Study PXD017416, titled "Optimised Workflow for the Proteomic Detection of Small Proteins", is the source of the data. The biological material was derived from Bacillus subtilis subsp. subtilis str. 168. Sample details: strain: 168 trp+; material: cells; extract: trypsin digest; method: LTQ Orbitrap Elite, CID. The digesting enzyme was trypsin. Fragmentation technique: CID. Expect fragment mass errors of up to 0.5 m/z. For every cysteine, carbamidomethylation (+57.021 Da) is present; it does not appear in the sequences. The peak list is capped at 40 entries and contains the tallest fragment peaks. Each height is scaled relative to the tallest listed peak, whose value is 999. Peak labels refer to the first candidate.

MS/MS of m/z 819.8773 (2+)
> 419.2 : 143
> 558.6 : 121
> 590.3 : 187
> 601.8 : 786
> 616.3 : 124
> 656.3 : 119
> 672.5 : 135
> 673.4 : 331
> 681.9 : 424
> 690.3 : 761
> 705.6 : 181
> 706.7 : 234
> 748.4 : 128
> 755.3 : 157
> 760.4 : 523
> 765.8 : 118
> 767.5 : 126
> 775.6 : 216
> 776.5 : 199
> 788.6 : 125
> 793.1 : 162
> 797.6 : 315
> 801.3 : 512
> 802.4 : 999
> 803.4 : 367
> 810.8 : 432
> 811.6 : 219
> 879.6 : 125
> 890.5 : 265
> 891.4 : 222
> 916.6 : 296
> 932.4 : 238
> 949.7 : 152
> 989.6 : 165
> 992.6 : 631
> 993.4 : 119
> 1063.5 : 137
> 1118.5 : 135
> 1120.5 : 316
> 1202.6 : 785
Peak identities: b4-H2O at 419.2, y11++ at 601.8, y5 at 616.3, y6-NH3 at 656.3, y6 at 673.4, b7 at 748.4, y7 at 760.4, y14-H2O++ at 775.6, precursor-H2O++ at 810.8, y8 at 891.4, y9 at 992.6, y9 isotope at 993.4, y11 at 1202.6
Proposed sequence: ADSYPITMSGGQQQR - 90%
Modifications: none
Calculated monoisotopic mass: 1637.7468 Da
Error: -4.1 ppm
Share of listed intensity explained: 39%
Bonds covered: 6 of 14
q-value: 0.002
Protein match: Probable amino-acid import ATP-binding protein YxeO (yxeO, P54954)
Position in protein: 133-147
Species: Bacillus subtilis
Neutral mass: 1637.740 Da
Residues whose order the peaks leave open: A1-Y4, P5-I6, G11-R15